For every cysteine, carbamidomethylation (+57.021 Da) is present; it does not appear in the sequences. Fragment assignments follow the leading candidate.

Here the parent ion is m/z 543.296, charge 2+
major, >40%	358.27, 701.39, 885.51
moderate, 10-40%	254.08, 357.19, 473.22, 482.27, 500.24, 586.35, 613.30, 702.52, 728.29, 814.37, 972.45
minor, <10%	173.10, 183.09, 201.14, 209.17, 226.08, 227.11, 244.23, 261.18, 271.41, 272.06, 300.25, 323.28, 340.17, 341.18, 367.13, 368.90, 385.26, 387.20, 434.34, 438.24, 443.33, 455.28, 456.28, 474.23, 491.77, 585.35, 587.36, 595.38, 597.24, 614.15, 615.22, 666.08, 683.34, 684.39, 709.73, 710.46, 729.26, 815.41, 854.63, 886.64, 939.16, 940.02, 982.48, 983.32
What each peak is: 261.18 y(2) +NK; 358.27 y(3) +P; 473.22 y(4) +D; 586.35 y(5) +L; 701.39 y(6) +D; 814.37 y(7) +I; 885.51 y(8) +A; 443.33 y(8)²⁺; 972.45 y(9) +S; 201.14 b(2) +LS; 272.06 b(3) +A; 385.26 b(4) +I; 500.24 b(5) +D; 613.30 b(6) +L; 728.29 b(7) +D; 340.17 y(3)-H2O; 455.28 y(4)-H2O; 456.28 y(4)-NH3; 683.34 y(6)-H2O; 183.09 b(2)-H2O; 254.08 b(3)-H2O; 367.13 b(4)-H2O; 482.27 b(5)-H2O; 595.38 b(6)-H2O; 710.46 b(7)-H2O; 173.10 a(2); 357.19 a(4); 585.35 a(6); 474.23 y(4)+i; 587.36 y(5)+i; 614.15 b(6)+i; 702.52 y(6)+i; 729.26 b(7)+i; 815.41 y(7)+i; 886.64 y(8)+i
Shortlist:
1. LSAIDLDPNK (confident, 99%)
Modifications: none | Molecular formula: C47H80N12O17 | Share of listed intensity explained: 89% | Bonds covered: 8 of 9 | Protein: Uncharacterized membrane protein YobI (yobI, O34784) | Protein positions: 381-390 | Taxon: Bacillus subtilis | Order taken from the database: N9-K10

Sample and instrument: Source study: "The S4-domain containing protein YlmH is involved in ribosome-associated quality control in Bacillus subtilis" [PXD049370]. This sample is of Bacillus subtilis subsp. subtilis str. 168 origin. Sample details: strain: 168; material: cells; medium: LB; extract: anti-FLAG affinity pull-down, in-gel tryptic digest. Digested with trypsin. Source instrument: Q Exactive Plus. Fragment tolerance: 0.5 m/z.